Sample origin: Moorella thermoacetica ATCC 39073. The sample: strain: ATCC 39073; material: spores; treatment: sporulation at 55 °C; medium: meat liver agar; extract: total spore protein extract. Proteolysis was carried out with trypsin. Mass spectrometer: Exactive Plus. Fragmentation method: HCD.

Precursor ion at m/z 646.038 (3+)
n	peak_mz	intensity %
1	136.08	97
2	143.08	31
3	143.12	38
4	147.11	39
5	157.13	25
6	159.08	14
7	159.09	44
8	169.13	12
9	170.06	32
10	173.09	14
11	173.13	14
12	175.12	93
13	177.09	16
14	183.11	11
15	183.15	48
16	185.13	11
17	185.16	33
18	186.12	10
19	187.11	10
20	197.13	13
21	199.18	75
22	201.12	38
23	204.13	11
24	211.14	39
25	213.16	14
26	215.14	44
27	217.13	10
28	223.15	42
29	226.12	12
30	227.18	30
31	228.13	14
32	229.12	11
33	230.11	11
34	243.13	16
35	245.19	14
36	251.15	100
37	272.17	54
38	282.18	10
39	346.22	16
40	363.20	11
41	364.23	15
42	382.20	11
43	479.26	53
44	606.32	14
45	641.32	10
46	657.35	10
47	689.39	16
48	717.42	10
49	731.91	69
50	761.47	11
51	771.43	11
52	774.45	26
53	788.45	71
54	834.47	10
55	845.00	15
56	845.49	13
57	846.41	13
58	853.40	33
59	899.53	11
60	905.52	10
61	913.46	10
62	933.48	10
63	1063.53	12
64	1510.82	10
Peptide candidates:
1. HLIDPLPLLHQQGLLAAS	99%
Mods: none | Bonds covered: 9 of 17 | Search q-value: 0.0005 | Neutral mass: 1935.092 Da | Residues whose order the peaks leave open: H1-L2, P5-L6, P7-L8, L9-G13, A17-S18
Identified fragments:
mz,ion
159.08,y2-H2O
177.09,y2
223.15,a2
230.11,y3-H2O
251.15,b2
346.22,b3-H2O
364.23,b3
479.26,b4
689.39,b6
731.91,b13++
788.45,b14++
834.47,y16-H2O++
845.00,b15++
899.53,b8